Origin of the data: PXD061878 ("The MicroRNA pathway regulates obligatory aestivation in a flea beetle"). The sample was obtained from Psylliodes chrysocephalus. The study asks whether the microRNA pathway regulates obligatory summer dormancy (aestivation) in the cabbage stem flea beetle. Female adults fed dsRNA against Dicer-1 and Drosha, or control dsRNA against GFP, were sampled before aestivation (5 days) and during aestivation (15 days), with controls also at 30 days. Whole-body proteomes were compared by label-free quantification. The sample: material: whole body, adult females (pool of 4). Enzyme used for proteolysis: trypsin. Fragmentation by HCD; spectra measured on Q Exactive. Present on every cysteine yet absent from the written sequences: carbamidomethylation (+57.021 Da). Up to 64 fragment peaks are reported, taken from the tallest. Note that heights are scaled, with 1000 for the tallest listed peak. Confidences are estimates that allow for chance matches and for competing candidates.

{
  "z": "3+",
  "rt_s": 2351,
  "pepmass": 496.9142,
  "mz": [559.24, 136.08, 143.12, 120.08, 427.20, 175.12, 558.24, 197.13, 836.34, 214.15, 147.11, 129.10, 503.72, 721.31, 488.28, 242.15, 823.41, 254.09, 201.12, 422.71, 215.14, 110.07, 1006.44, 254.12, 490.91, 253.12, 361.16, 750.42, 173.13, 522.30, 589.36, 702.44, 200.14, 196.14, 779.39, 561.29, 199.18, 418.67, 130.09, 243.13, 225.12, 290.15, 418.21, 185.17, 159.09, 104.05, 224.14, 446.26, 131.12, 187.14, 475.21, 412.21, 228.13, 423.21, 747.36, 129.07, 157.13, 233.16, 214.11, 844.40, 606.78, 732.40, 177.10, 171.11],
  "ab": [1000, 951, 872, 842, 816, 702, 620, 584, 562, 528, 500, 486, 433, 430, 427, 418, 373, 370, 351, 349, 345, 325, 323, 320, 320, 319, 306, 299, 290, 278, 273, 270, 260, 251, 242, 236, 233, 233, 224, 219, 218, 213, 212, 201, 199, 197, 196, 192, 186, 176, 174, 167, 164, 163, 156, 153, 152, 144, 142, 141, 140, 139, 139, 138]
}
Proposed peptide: QLLQGLDYMHDR
Est. probability: 99%
Formula: C64H101N19O20S
Precursor error: +1.1 ppm
Protein: Obscurin (PSYICH_LOCUS8494, A0A9P0GFX6)
Protein positions: 3513-3524
Taxon: Psylliodes chrysocephalus
Residues whose order the peaks leave open: Q1-L2, L3-Q4
Fragment annotation: imm M (104.05), imm H (110.07), imm Y (136.08), int GL-CO (143.12), int GL (171.11), y1 (175.12), y3²⁺ (214.11), a2 (214.15), b2-H2O (224.14), b2-NH3 (225.12), b2 (242.15), y2 (290.15), y5²⁺ (361.16), y6²⁺ (418.67), y3 (427.20), y7²⁺ (475.21), prec-H2O³⁺ (490.91), y8²⁺ (503.72), b5-H2O (522.30), y4 (558.24), y9-NH3²⁺ (559.24), y5 (721.31), b7-H2O (750.42), y6 (836.34), y8 (1006.44)